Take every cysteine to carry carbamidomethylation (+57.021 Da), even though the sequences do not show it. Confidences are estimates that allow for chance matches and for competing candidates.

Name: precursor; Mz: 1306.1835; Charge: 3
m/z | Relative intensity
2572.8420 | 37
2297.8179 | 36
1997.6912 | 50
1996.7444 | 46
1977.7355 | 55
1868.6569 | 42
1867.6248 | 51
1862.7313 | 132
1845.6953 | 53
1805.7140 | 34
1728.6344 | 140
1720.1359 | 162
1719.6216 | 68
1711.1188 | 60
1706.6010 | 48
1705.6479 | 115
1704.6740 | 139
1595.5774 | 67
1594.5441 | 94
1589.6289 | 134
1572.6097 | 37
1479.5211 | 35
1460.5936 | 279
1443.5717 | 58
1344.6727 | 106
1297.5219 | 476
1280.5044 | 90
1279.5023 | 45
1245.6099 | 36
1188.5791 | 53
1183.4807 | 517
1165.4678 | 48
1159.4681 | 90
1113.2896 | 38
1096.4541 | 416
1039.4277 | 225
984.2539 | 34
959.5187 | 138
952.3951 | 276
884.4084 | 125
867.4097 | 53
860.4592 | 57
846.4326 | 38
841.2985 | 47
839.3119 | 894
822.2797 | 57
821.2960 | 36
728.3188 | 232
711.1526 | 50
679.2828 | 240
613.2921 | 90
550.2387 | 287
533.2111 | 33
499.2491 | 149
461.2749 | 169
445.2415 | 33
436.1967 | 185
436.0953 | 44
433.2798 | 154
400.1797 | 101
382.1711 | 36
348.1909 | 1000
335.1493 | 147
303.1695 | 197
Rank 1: ALYIPSSQVNDGVCDCCDGTDEYNSGSICENTCR
Match confidence: 0.99
Modifications: only the fixed ones
Elemental formula: C154H238N46O64S5
Precursor mass error: -2.5 ppm
Explained intensity: 83%
Observed mass: 3915.529 Da
Peak identities: {"335.1493": "y2 +CR", "436.1967": "y3 +T", "550.2387": "y4 +N", "679.2828": "y5 +E", "839.3119": "y6 +C", "952.3951": "y7 +I", "1039.4277": "y8 +S", "1096.4541": "y9 +G", "1183.4807": "y10 +S", "1297.5219": "y11 +N", "1460.5936": "y12 +Y", "1589.6289": "y13 +E", "1704.6740": "y14 +D", "1805.7140": "y15 +T", "1862.7313": "y16 +G", "1977.7355": "y17 +D", "2297.8179": "y19 +CC", "2572.8420": "y21 +CD", "1479.5211": "y25 2+", "1728.6344": "y30 2+", "348.1909": "b3 +ALY", "461.2749": "b4 +I", "860.4592": "b8", "959.5187": "b9 +V", "1188.5791": "b11 +ND", "1245.6099": "b12 +G", "1344.6727": "b13 +V", "533.2111": "y4-NH3", "821.2960": "y6-H2O", "822.2797": "y6-NH3", "1165.4678": "y10-H2O", "1279.5023": "y11-H2O", "1280.5044": "y11-NH3", "1443.5717": "y12-NH3", "1572.6097": "y13-NH3", "1845.6953": "y16-NH3", "1719.6216": "y30-H2O 2+", "1720.1359": "y30-NH3 2+", "433.2798": "a4", "400.1797": "int PSSQ", "436.0953": "int CDC", "499.2491": "int PSSQV", "613.2921": "int PSSQVN"}

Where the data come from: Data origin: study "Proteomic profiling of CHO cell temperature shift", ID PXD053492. The sample was prepared from Cricetulus griseus. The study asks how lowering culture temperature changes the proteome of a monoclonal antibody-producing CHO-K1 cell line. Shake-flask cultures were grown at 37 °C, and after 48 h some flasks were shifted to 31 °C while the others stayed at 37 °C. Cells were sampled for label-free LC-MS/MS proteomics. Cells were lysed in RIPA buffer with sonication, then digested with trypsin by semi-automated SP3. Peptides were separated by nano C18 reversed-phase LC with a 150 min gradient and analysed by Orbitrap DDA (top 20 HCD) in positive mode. Protein cleavage by trypsin. The instrument was Orbitrap Eclipse, and the fragmentation method was HCD.